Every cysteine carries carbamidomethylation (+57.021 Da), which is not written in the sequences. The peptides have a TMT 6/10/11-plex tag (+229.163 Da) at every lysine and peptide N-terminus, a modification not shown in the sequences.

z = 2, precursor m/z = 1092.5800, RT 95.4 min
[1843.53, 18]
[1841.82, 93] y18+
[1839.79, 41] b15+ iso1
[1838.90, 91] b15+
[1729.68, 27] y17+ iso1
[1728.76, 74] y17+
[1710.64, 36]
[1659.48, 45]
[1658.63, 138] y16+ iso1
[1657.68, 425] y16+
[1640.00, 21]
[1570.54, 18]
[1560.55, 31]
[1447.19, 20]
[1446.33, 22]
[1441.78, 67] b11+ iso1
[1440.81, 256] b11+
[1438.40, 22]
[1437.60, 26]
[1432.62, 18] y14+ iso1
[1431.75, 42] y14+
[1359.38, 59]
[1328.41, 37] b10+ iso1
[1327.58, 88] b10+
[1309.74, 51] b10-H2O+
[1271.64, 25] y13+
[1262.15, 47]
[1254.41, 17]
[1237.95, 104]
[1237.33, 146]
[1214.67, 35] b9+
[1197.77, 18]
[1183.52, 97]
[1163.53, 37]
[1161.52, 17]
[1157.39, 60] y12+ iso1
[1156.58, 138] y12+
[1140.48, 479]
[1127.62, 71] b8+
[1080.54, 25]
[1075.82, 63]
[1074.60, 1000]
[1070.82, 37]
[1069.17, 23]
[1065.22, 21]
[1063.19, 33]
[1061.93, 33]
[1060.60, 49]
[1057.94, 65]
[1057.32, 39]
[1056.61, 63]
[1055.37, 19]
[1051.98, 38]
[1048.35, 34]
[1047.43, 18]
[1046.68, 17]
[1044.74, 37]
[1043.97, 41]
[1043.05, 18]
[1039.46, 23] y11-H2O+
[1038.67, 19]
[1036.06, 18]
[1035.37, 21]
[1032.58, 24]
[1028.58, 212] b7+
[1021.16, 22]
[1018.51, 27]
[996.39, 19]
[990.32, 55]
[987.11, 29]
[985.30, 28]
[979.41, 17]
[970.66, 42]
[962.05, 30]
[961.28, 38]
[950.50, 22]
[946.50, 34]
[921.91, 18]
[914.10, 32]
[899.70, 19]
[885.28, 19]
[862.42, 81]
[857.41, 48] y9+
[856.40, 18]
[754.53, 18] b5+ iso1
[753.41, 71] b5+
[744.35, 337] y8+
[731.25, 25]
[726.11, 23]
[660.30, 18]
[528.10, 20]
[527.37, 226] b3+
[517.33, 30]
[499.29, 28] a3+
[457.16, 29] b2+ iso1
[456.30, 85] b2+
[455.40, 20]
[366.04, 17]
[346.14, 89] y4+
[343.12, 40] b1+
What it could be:
- LLAPECDVSLIPSVDGGGR [0.99]
PTMs: only the fixed ones
Calculated monoisotopic mass: 2183.1459 Da
Protein match: Hexokinase-3 (HK3, P52790)
Organism: Homo sapiens
Measured neutral mass: 2183.145 Da
Cleavage: one end was not made by the enzyme
Order not fixed by the main ion series: P4-E5, P12-D15, G16-R19

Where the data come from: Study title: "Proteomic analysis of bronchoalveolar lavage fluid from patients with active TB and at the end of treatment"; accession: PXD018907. The sample originates from Homo sapiens. Sample details: material: bronchoalveolar lavage fluid supernatant; mixed groups: active TB pretreatment and end of treatment in one TMT set; extract: albumin and IgG depleted, C18 StageTip fractionated peptides; fraction: fraction 4. Proteolytic enzyme: trypsin. Instrument: Orbitrap Fusion Lumos; fragmentation: CID. The fragment scans are low resolution (about ±0.5 m/z).